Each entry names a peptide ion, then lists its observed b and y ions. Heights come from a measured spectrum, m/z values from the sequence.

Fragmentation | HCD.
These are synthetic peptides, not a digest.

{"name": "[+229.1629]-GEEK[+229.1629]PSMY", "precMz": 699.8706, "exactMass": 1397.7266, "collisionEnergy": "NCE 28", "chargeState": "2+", "ms2": [[287.192, 90, "b1"], [313.122, 30, "y2"], [400.154, 30, "y3"], [416.234, 270, "b2"], [451.771, 880, "b4++"], [497.206, 140, "y4"], [500.297, 60, "b5++"], [543.813, 400, "b6++"], [545.277, 330, "b3"], [609.334, 1000, "b7++"], [854.464, 170, "y5"], [902.535, 110, "b4"], [983.507, 80, "y6"]]}

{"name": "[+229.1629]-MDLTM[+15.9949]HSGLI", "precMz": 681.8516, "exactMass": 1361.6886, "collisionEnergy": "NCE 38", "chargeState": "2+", "ms2": [[132.102, 40, "y1"], [245.186, 107, "y2"], [361.211, 40, "b1"], [476.238, 493, "b2"], [487.735, 413, "b6++"], [526.298, 147, "y5"], [531.252, 480, "b7++"], [559.762, 507, "b8++"], [589.322, 267, "b3"], [616.304, 120, "b9++"], [690.369, 573, "b4"], [837.405, 1000, "b5"], [974.464, 53, "b6"]]}

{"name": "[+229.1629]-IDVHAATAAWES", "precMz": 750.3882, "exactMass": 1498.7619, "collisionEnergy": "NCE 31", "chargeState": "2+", "ms2": [[235.092, 30, "y2"], [343.254, 40, "b1"], [418.745, 260, "b6++"], [421.172, 50, "y3"], [458.281, 200, "b2"], [469.269, 310, "b7++"], [504.787, 470, "b8++"], [540.306, 1000, "b9++"], [557.350, 70, "b3"], [633.346, 160, "b10++"], [694.409, 110, "b4"], [697.867, 360, "b11++"], [765.446, 100, "b5"], [836.483, 100, "b6"], [937.530, 60, "b7"], [1008.568, 80, "b8"], [1079.605, 180, "b9"]]}

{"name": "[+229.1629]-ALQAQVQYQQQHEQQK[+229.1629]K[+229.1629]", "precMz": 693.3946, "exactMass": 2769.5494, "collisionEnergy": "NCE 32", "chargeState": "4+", "ms2": [[376.276, 167, "y1"], [414.291, 167, "b2"], [419.256, 83, "y6+++"], [495.329, 167, "y4++"], [542.350, 500, "b3"], [559.850, 333, "y5++"], [601.669, 250, "y10+++"], [613.387, 417, "b4"], [628.380, 667, "y6++"], [644.355, 83, "y11+++"], [677.378, 167, "y12+++"], [692.409, 417, "y7++"], [741.446, 917, "b5"], [756.438, 500, "y8++"], [820.468, 417, "y9++"], [840.514, 500, "b6"], [901.999, 1000, "y10++"], [966.029, 500, "y11++"], [968.573, 333, "b7"], [1015.563, 167, "y12++"]]}

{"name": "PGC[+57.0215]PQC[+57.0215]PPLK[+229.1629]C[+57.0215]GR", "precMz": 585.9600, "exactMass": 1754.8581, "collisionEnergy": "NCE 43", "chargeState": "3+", "ms2": [[155.081, 1000, "b2"], [175.119, 380, "y1"], [232.140, 150, "y2"], [315.112, 490, "b3"], [375.218, 30, "y4++"], [392.171, 170, "y3"], [412.165, 30, "b4"], [431.760, 40, "y5++"], [480.287, 280, "y6++"], [528.813, 350, "y7++"], [540.224, 20, "b5"], [608.828, 80, "y8++"], [672.858, 20, "y9++"], [721.384, 40, "y10++"], [749.429, 80, "y4"], [862.513, 80, "y5"], [959.566, 330, "y6"], [1056.619, 400, "y7"], [1216.649, 90, "y8"], [1344.708, 20, "y9"], [1441.760, 20, "y10"]]}

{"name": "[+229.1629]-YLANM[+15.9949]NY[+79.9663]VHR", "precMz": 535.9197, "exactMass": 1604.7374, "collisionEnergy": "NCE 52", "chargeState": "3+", "ms2": [[156.593, 40, "y2++"], [175.119, 660, "y1"], [312.178, 290, "y2"], [393.234, 1000, "b1"], [411.246, 150, "y3"], [506.318, 560, "b2"], [577.355, 280, "b3"], [654.276, 60, "y4"], [691.398, 120, "b4"], [768.319, 20, "y5"]]}